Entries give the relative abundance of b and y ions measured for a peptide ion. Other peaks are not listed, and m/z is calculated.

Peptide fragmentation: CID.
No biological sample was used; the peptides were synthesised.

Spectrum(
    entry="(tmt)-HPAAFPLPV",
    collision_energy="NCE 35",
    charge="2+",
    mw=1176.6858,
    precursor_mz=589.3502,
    peaks=[(215.139, 580, "y(2)"), (303.682, 10, "b(4)++"), (367.229, 80, "b(1)"), (377.216, 120, "b(5)++"), (425.276, 380, "y(4)"), (482.284, 680, "b(7)++"), (530.811, 180, "b(8)++"), (535.319, 40, "b(3)"), (572.344, 100, "y(5)"), (606.356, 110, "b(4)"), (643.381, 20, "y(6)"), (753.424, 550, "b(5)"), (811.471, 60, "y(8)"), (850.477, 20, "b(6)"), (963.561, 1000, "b(7)")]
)

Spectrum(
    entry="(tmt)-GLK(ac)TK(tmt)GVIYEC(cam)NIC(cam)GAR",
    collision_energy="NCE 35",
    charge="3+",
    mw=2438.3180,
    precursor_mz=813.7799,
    peaks=[(287.192, 20, "b(1)"), (400.276, 40, "b(2)"), (425.687, 10, "y(7)++"), (463.208, 50, "y(4)"), (490.208, 10, "y(8)++"), (514.847, 130, "b(5)++"), (543.358, 220, "b(6)++"), (570.381, 190, "b(3)"), (571.740, 40, "y(9)++"), (576.292, 30, "y(5)"), (592.892, 470, "b(7)++"), (628.282, 20, "y(10)++"), (649.434, 390, "b(8)++"), (671.429, 50, "b(4)"), (690.335, 70, "y(6)"), (706.326, 30, "y(12)++"), (730.966, 230, "b(9)++"), (795.487, 530, "b(10)++"), (850.366, 160, "y(7)"), (875.502, 90, "b(11)++"), (884.955, 40, "y(13)++"), (932.524, 280, "b(12)++"), (935.479, 140, "y(14)++"), (979.408, 90, "y(8)"), (989.066, 110, "b(13)++"), (1020.532, 90, "y(15)++"), (1028.687, 30, "b(5)"), (1069.081, 50, "b(14)++"), (1077.074, 30, "y(16)++"), (1085.708, 20, "b(6)"), (1097.592, 60, "b(15)++"), (1133.110, 140, "b(16)++"), (1142.472, 1000, "y(9)"), (1184.777, 10, "b(7)"), (1255.556, 150, "y(10)"), (1297.861, 30, "b(8)"), (1354.624, 20, "y(11)"), (1411.646, 80, "y(12)")]
)

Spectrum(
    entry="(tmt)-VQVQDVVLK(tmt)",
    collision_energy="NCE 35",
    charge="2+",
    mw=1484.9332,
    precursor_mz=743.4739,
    peaks=[(329.239, 230, "b(1)"), (376.276, 380, "y(1)"), (457.297, 390, "b(2)"), (489.360, 400, "y(2)"), (556.366, 180, "b(3)"), (588.428, 300, "y(3)"), (684.424, 230, "b(4)"), (687.497, 850, "y(4)"), (799.451, 1000, "b(5)"), (802.524, 290, "y(5)"), (898.520, 320, "b(6)"), (930.582, 320, "y(6)"), (997.588, 450, "b(7)"), (1029.651, 280, "y(7)"), (1110.672, 270, "b(8)"), (1157.709, 330, "y(8)")]
)

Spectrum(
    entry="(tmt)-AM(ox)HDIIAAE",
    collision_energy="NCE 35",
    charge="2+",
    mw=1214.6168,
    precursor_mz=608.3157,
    peaks=[(219.098, 20, "y(2)"), (290.135, 20, "y(3)"), (350.668, 70, "b(4)++"), (403.219, 30, "y(4)"), (407.210, 250, "b(5)++"), (463.752, 300, "b(6)++"), (499.271, 1000, "b(7)++"), (516.303, 10, "y(5)"), (534.789, 610, "b(8)++"), (585.302, 40, "b(3)"), (700.329, 20, "b(4)"), (813.413, 90, "b(5)"), (926.497, 80, "b(6)"), (997.534, 20, "b(7)")]
)